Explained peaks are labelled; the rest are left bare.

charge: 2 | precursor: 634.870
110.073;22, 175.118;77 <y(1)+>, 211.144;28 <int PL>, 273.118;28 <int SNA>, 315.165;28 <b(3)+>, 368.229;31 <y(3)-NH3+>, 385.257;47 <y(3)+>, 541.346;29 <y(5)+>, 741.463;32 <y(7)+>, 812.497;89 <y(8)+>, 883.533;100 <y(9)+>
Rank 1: ISNAAASLGVPLR [very strong]
Intensity explained: 96%
Cleavages seen: 7 of 12
Observed mass: 1267.725 Da

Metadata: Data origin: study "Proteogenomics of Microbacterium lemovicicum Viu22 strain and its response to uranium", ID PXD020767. The sample derives from Microbacterium sp. LEw-1055. Sample details: strain: Viu22. Digestion of the proteins employed trypsin. The mass spectrometer was Q Exactive HF.